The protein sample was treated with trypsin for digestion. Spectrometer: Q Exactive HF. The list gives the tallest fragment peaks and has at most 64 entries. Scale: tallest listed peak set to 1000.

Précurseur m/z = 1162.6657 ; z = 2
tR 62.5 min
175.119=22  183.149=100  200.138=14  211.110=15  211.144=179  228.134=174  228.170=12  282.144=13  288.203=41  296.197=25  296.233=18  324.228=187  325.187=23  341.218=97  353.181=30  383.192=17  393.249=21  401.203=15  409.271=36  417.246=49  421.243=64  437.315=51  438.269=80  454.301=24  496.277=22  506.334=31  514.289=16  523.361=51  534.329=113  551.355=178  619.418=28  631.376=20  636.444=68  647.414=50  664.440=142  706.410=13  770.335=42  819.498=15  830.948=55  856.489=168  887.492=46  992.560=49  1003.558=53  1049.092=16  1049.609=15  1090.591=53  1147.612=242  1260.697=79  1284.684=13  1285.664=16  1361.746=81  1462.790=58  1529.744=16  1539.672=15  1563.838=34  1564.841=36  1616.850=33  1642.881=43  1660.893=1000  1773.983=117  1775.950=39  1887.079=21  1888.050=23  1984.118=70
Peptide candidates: {"LNLPLLPTTTIGSFPQTLELR": 0.99}
Modifications: none
Molecular formula: C107H178N26O31
Calculated mass: 2323.3151 Da
Precursor mass error: +0.7 ppm
Observed mass: 2323.317 Da
Order not shown by the fragments: L1-N2, P15-Q16, T17-L18
Peak assignments: 175.119: y1, 288.203: y2, 417.246: y3, 631.376: y5, 856.489: y7, 1003.558: y8, 1090.591: y9, 1147.612: y10, 1260.697: y11, 1361.746: y12, 1462.790: y13, 1563.838: y14, 1660.893: y15, 830.948: y15++, 1773.983: y16, 887.492: y16++, 1984.118: y18, 992.560: y18++, 228.134: b2, 341.218: b3, 438.269: b4, 551.355: b5, 664.440: b6, 1642.881: y15-H2O, 211.110: b2-NH3, 421.243: b4-NH3, 534.329: b5-NH3, 647.414: b6-NH3, 200.138: a2, 523.361: a5, 636.444: a6, 183.149: int. LP-CO, 211.144: int. LP, 324.228: int. LPL, 325.187: int. NLP, 401.203: int. PTTT, 437.315: int. LPLL, 514.289: int. PTTTI, 1564.841: y14 M+1